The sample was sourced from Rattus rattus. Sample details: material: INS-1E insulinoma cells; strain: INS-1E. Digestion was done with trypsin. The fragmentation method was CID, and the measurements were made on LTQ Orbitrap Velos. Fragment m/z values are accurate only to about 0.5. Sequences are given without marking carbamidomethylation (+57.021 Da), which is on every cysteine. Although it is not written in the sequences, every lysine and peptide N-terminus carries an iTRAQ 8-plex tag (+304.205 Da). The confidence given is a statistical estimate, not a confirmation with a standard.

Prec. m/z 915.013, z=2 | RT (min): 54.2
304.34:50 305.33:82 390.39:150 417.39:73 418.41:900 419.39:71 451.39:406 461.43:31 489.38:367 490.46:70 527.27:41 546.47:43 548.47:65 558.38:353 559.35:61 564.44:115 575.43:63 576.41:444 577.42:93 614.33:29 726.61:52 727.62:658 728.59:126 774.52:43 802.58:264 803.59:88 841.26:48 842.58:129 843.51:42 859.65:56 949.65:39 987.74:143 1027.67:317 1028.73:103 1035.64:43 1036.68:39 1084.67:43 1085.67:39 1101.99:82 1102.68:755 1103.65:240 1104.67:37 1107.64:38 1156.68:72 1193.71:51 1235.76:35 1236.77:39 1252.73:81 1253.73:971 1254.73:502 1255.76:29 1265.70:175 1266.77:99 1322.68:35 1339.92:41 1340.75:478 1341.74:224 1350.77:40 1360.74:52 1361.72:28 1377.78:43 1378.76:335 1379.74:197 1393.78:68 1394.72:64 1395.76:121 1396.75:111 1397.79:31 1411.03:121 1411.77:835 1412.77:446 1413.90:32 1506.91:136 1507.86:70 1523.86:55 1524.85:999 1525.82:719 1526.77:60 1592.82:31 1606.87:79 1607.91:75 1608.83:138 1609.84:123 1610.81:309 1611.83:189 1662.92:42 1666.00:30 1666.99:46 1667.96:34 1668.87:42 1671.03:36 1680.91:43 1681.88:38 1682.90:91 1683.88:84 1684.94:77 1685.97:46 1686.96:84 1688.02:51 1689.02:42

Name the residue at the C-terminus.
Lysine, i.e. K.

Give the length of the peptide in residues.
11 residues long.

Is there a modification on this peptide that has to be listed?
No, nothing to report.

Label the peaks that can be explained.
a1 = 390.39 | b1 = 418.41 | b1+i = 419.39 | y1 = 451.39 | a2 = 461.43 | b2 = 489.38 | b2+i = 490.46 | y2-H2O = 546.47 | a3 = 548.47 | b3-H2O = 558.38 | b3-H2O+i = 559.35 | y2 = 564.44 | b3 = 576.41 | b3+i = 577.42 | y3 = 727.62 | y3+i = 728.59 | a5 = 774.52 | b5 = 802.58 | b5+i = 803.59 | y4 = 842.58 | y4+i = 843.51 | b6 = 859.65 | b7 = 987.74 | y6 = 1027.67 | y6+i = 1028.73 | b8-H2O = 1084.67 | b8 = 1102.68 | b8+i = 1103.65 | y7 = 1156.68 | y8-H2O = 1235.76 | y8-NH3 = 1236.77 | y8 = 1253.73 | y8+i = 1254.73 | b9 = 1265.70 | b9+i = 1266.77 | y9-H2O = 1322.68 | y9 = 1340.75 | y9+i = 1341.74 | a10 = 1350.77 | b10-H2O = 1360.74 | b10 = 1378.76 | b10+i = 1379.74 | y10-H2O = 1393.78 | y10 = 1411.77 | y10+i = 1412.77

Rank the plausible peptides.
IASPEGQDYLK
Probability correct: 0.99
Alternatives: none in contention

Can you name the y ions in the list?
y1, y2, y3, y4, y6, y7, y8, y9 and y10.

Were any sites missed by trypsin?
It has none.

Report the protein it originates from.
RNA-splicing ligase RtcB homolog (Rtcb, Q6AYT3, Rattus norvegicus), residues 298 to 308.